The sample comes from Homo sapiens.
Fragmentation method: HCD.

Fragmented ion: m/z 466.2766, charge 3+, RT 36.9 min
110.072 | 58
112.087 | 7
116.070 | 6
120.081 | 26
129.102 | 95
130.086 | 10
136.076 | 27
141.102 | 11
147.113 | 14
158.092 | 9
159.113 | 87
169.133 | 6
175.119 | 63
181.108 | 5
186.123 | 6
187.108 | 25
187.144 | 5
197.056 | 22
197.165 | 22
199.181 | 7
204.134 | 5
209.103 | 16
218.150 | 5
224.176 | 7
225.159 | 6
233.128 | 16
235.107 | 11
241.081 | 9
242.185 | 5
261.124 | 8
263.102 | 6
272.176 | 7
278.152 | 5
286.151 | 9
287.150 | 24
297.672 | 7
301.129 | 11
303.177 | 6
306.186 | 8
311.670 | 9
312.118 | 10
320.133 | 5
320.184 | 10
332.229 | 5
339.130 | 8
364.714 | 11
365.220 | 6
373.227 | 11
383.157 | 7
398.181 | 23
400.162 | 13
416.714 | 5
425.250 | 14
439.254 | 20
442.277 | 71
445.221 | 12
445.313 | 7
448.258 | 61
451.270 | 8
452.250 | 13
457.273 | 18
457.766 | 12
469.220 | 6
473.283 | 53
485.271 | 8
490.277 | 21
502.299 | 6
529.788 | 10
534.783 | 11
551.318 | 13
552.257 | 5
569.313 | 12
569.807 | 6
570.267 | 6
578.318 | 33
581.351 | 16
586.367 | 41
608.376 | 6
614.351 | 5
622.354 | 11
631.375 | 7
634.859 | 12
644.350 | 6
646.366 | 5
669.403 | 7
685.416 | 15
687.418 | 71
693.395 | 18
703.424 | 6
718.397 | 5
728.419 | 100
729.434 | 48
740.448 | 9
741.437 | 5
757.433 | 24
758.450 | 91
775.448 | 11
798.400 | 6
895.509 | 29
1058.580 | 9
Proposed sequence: KLPYHATLGIQR (probable, 90%)
Molecular formula: C64H105N19O16; Calculated monoisotopic mass: 1395.7987 Da; Explained intensity: 41%; Source protein: Ectonucleotide pyrophosphatase/phosphodiesterase family member 7 (ENPP7, Q6UWV6); Residues: 106-117; Organism: Homo sapiens; Order not shown by the fragments: G9-I10
Fragment ions: y1 (175.119) | y2 (303.177) | y4 (473.283) | y5 (586.367) | y6 (687.418) | y7 (758.450) | y8 (895.509) | y8^2 (448.258) | y9 (1058.580) | y9^2 (529.788) | y10^2 (578.318) | y11^2 (634.859) | b2 (242.185) | b4 (502.299) | b5^2 (320.184) | y1-NH3 (158.092) | y2-NH3 (286.151) | y6-H2O (669.403) | y7-H2O (740.448) | y8-H2O^2 (439.254) | y10-H2O^2 (569.313) | y10-NH3^2 (569.807) | b2-H2O (224.176) | b2-NH3 (225.159) | b4-NH3 (485.271) | b5-NH3^2 (311.670) | internal-PYH (398.181) | internal-PYHA (469.220) | internal-PYHAT (570.267) | immonium H (110.072) | immonium R-NH3 (112.087) | immonium Y (136.076)